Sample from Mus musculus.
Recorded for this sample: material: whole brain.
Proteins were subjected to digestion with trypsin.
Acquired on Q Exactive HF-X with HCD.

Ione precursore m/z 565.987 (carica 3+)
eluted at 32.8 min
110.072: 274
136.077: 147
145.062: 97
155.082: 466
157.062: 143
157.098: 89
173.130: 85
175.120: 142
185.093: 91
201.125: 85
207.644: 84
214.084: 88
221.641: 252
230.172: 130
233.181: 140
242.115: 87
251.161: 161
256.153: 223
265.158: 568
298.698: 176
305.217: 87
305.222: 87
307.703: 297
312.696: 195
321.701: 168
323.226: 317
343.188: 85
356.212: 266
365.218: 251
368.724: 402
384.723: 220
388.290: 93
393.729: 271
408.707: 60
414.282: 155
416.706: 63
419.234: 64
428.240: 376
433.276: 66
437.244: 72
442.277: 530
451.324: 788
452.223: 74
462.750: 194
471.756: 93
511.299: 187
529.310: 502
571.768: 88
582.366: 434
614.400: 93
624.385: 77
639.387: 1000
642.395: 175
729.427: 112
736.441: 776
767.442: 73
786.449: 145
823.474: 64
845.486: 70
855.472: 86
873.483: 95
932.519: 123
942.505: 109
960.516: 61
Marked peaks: y1 +K[+304.2071] = 451.324; y2 +M = 582.366; y3 +G = 639.387; y4 +P = 736.441; y4^2 = 368.724; y5 +S = 823.474; b1 +[+304.2071]-H = 442.277; b1^2 = 221.641; b2 +S = 529.310; b2^2 = 265.158; b3 +L = 642.395; b3^2 = 321.701; b4 +S = 729.427; b4^2 = 365.218; b5 +G = 786.449; b5^2 = 393.729; b6 +S = 873.483; b6^2 = 437.244; b7 +S = 960.516; b2-18 = 511.299; b2-18^2 = 256.153; b3-18 = 624.385; b3-18^2 = 312.696; b4-18^2 = 356.212; b5-18^2 = 384.723; b6-18 = 855.472; b6-18^2 = 428.240; b7-18 = 942.505; b7-18^2 = 471.756; a1 = 414.282; a3 = 614.400; a6 = 845.486; a7 = 932.519; int. SG = 145.062; int. PG = 155.082; int. SP-28 = 157.098; int. SL-28 = 173.130; int. SP = 185.093; int. SL = 201.125; int. SPG = 242.115; H immonium = 110.072; whole tag = 305.217
Candidates:
* [+304.2071]-HSLSGSSPGMK[+304.2071] | 0.99
PTMs: a TMTpro tag on the N-terminus and a TMTpro tag on K11; Elemental formula: C60[13C]14H124N16[15N]4O22S; Explained intensity: 79%; Cleavages seen: 10 of 10; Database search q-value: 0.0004; Precursor neutral mass: 1694.939 Da; Order not fixed by the main ion series: none